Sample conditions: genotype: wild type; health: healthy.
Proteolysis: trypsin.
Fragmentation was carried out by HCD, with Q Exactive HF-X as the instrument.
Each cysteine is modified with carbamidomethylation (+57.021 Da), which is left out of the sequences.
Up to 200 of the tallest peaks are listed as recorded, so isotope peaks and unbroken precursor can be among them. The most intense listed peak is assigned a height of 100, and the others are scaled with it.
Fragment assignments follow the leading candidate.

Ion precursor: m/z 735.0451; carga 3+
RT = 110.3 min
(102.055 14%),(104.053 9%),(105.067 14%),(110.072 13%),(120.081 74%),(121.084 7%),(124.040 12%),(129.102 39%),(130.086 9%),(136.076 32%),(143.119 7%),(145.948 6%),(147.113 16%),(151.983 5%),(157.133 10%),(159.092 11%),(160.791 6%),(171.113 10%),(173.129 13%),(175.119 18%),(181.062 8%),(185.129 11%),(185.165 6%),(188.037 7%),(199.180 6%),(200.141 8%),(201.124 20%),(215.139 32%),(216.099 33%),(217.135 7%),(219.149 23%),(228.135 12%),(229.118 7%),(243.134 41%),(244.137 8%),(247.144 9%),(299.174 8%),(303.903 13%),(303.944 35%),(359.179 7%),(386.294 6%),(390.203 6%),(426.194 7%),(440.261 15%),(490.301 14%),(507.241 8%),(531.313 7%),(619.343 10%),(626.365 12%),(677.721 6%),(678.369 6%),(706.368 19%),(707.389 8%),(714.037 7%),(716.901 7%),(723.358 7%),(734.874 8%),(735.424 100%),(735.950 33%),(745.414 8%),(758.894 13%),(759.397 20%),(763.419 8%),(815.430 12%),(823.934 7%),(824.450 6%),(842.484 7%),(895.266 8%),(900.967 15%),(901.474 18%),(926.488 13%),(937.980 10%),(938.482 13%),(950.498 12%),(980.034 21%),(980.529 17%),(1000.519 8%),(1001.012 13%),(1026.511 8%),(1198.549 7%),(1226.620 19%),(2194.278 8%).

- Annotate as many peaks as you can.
  - y1 +R, 175.12
- y4 +PAP, 440.26
- y6 +SV, 626.37
- y7 +H, 763.42
- y8 +Y, 926.49
- y12^2, 723.36
- y13^2 +A, 758.89
- y14^2 +L, 815.43
- y16^2 +NM, 937.98
- b2 +SQ, 216.10
- y7-18, 745.41
- b4-17, 426.19
- imm(M), 104.05
- imm(H), 110.07
- imm(F), 120.08
- imm(Y), 136.08
- imm(F) M+1, 121.08
- y13^2 M+1, 759.40
- y16^2 M+1, 938.48

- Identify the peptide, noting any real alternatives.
  SQLNMLACFLVYHSVPAPR
Assignment confidence: 99%

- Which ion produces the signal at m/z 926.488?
  m/z 926.488 = y8; the last 8 residues (YHSVPAPR), charge 1+.

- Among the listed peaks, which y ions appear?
  y1, y4, y6, y7, y8, y12, y13, y14 and y16.